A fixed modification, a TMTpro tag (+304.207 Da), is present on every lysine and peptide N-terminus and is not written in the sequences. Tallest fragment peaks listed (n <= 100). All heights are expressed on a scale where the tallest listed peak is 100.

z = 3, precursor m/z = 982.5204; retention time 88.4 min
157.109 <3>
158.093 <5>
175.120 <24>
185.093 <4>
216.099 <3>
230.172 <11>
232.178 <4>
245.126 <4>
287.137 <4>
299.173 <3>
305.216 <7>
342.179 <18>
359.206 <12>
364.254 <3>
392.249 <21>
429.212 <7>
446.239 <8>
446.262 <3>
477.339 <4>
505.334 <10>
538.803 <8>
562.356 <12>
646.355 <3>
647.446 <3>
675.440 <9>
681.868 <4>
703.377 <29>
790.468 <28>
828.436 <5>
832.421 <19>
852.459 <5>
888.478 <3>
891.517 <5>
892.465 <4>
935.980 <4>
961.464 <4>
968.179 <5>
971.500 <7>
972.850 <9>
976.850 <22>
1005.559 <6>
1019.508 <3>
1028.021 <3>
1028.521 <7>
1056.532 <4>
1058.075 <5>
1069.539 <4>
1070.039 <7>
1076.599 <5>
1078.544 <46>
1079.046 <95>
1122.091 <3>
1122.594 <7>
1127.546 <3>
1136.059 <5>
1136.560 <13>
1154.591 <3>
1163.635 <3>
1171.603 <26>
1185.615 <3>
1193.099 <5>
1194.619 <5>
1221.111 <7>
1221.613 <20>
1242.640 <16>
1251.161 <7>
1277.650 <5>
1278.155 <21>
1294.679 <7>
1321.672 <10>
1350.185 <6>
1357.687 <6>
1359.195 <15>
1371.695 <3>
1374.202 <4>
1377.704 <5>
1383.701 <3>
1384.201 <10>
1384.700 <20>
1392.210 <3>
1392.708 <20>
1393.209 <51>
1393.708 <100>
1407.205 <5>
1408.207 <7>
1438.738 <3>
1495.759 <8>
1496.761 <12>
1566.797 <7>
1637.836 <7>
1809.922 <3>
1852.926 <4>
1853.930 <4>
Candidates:
1. SLGLDTNASQAAGGRAPLEEGSLSPSR: 99%
Chemical formula: C116[13C]7H206N36[15N]2O45
Theoretical neutral mass: 2944.5175 Da
Bond coverage: 18 of 26
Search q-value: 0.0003
Protein: Raftlin-2 (Rftn2, Q8CHX7)
Position in protein: 429-455
Observed mass: 2944.539 Da
Fragment ions: 1079.046 y22^2 13C; 1078.544 y22^2; 703.377 y7; 790.468 b5; 1171.603 y11; 175.120 y1; 976.850 parent-NH3^3; 392.249 b1; 832.421 y8; 342.179 y3-NH3; 1242.640 y12; 1136.560 y23^2 13C; 562.356 b3; 359.206 y3; 1496.761 y15-NH3 13C; 505.334 b2; 675.440 b4; 446.239 y4; 1495.759 y15-NH3; 1566.797 y16-NH3; 305.216 intact tag; 1070.039 y22-NH3^2; 429.212 y4-NH3; 1122.594 b20^2 13C; 1028.521 y21^2 13C; 1221.111 y25^2; 1637.836 y17-NH3; 1005.559 b7; 1136.059 y23^2; 1076.599 b8; 852.459 b15^2; 1377.704 b26-NH3^2; 891.517 b6; 158.093 y1-NH3; 1277.650 y26^2; 961.464 y9; 1853.930 y19-NH3 13C; 185.093 int SP; 245.126 y2-NH3; 1069.539 y22-H2O^2; 477.339 a2; 1056.532 y10-H2O; 287.137 int TNA; 1852.926 y19-NH3; 1028.021 y21^2; 364.254 a1; 1019.508 y21-NH3^2; 157.109 y1-H2O; 216.099 int TN; 646.355 y6; 1163.635 b9; 1122.091 b20^2; 1127.546 y23-NH3^2; 1438.738 y14-NH3; 647.446 a4

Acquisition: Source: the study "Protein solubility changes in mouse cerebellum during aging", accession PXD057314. The sample derives from Mus musculus. Sample details: run type: fraction series; material: cerebellum; fraction: 64. Proteins were cut into peptides with trypsin. Instrument: Orbitrap Exploris 480 (fragmentation by HCD).